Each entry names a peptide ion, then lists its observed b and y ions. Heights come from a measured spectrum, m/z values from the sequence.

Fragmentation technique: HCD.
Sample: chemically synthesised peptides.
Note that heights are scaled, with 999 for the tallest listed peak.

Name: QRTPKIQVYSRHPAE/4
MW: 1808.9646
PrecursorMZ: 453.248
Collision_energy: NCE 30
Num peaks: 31
148.060 281 y1
219.098 68 y2
242.154 23 b6+++
285.167 16 b2
306.185 17 b5++
316.150 228 y3
362.727 54 b6++
386.215 44 b3
400.544 6 y10+++
426.756 38 b7++
430.206 9 y7++
475.593 7 y12+++
476.290 49 b8++
479.741 31 y8++
483.267 11 b4
498.948 999 b12+++
531.299 67 b13+++
543.770 24 y9++
554.978 162 b14+++
557.822 12 b9++
561.309 21 y14+++
600.312 37 y10++
609.310 10 y5
611.362 93 b5
664.359 14 y11++
679.389 231 b11++
696.342 51 y6
724.446 17 b6
747.918 60 b12++
859.406 30 y7
958.474 17 y8

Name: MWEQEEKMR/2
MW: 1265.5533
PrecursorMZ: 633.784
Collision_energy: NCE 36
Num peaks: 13
175.119 221 y1
306.159 105 y2
318.127 274 b2
410.703 11 y6++
434.254 158 y3
447.170 62 b3
475.224 54 y7++
563.297 209 y4
568.264 74 y8++
692.340 262 y5
820.398 509 y6
949.441 999 y7
1135.520 245 y8

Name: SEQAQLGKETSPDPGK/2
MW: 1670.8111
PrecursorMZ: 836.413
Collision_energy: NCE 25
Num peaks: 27
147.113 15 y1
204.134 14 y2
217.082 7 b2
301.187 999 y3
345.140 45 b3
416.178 50 b4
513.267 125 y5
544.236 57 b5
600.299 61 y6
628.810 25 b12++
628.828 25 y12++
657.320 103 b6
664.346 51 y13++
701.346 54 y7
714.342 11 b7
728.376 185 y14++
830.389 54 y8
842.437 30 b8
958.484 30 y9
971.479 50 b9
1015.505 216 y10
1072.527 63 b10
1128.589 93 y11
1159.559 80 b11
1256.648 41 y12
1327.685 42 y13
1371.639 613 b13

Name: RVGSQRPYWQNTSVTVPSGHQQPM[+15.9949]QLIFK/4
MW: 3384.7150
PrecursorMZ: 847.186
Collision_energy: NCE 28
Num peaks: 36
147.113 327 y1
261.152 47 b7+++
294.181 672 y2
407.265 171 y3
458.234 61 b11+++
520.349 60 y4
565.796 82 b9++
587.632 75 b15+++
629.826 92 b10++
643.340 80 y10++
686.847 59 b11++
737.371 241 b12++
746.710 163 b20+++
752.720 319 y20+++
763.893 290 y13++
780.887 191 b13++
789.396 486 b21+++
830.421 298 b14++
832.083 600 b22+++
864.434 62 b23+++
880.945 427 b15++
892.496 505 y7
913.445 157 b24+++
930.479 999 b16++
956.132 232 b25+++
993.826 233 b26+++
1020.555 124 y8
1022.522 251 b18++
1031.521 165 b27+++
1051.032 549 b19++
1080.544 146 b28+++
1119.562 179 b20++
1128.576 74 y20++
1148.613 116 y9
1183.591 106 b21++
1247.620 237 b22++

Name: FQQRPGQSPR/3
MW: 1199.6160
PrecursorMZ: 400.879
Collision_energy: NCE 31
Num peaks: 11
136.589 9 y2++
175.119 87 y1
272.172 69 y2
276.134 58 b2
280.651 14 b4++
321.172 42 y6++
359.204 45 y3
399.222 102 y7++
463.252 999 y8++
527.281 733 y9++
641.337 180 y6

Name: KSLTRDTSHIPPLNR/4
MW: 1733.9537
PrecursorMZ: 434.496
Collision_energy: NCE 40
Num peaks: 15
175.119 515 y1
216.134 24 b2
250.153 172 y4++
289.162 56 y2
298.679 352 y5++
402.246 134 y3
445.241 21 b8++
445.246 21 b12+++
499.299 999 y4
513.770 227 b9++
596.352 682 y5
701.394 32 b6
802.442 25 b7
889.474 74 b8
1026.533 23 b9

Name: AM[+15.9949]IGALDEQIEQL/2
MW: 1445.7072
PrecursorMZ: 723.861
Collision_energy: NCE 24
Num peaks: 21
132.102 119 y1
219.080 422 b2
260.160 999 y2
332.164 252 b3
389.203 443 y3
460.222 469 b5
502.287 171 y4
573.307 634 b6
630.346 132 y5
688.333 264 b7
759.388 57 y6
817.376 253 b8
874.415 110 y7
945.435 881 b9
987.499 97 y8
1058.519 787 b10
1058.536 787 y9
1115.558 94 y10
1187.561 621 b11
1228.642 54 y11
1315.620 110 b12

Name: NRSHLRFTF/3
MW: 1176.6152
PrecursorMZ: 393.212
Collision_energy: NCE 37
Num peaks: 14
166.086 699 y1
248.125 213 b4++
267.134 143 y2
271.151 504 b2
304.667 68 b5++
358.183 400 b3
382.717 866 b6++
410.727 27 y6++
456.252 83 b7++
495.242 999 b4
570.303 420 y4
608.326 230 b5
683.388 574 y5
820.446 29 y6

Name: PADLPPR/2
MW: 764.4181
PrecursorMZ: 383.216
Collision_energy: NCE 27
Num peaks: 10
169.097 355 b2
175.119 124 y1
272.172 47 y2
284.124 584 b3
369.224 884 y3
397.208 119 b4
482.309 960 y4
494.261 18 b5
597.336 999 y5
668.373 987 y6

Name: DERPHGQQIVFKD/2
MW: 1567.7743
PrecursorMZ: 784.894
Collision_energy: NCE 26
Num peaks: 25
245.077 5 b2
262.140 472 y2
401.178 184 b3
409.208 541 y3
410.688 14 b7++
474.718 393 b8++
508.277 181 y4
531.260 630 b9++
580.794 792 b10++
621.361 41 y5
635.290 101 b5
654.328 414 b11++
662.860 111 y11++
692.311 22 b6
718.376 581 b12++
727.381 999 y12++
749.419 24 y6
820.370 66 b7
877.478 10 y7
934.499 43 y8
948.428 58 b8
1061.512 163 b9
1160.581 437 b10
1168.611 60 y10
1307.649 124 b11

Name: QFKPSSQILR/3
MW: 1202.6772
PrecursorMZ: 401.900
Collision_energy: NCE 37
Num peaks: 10
175.119 999 y1
276.134 24 b2
288.203 460 y2
338.177 21 b6++
401.287 780 y3
529.346 151 y4
616.378 108 y5
675.346 37 b6
703.410 95 y6
800.462 259 y7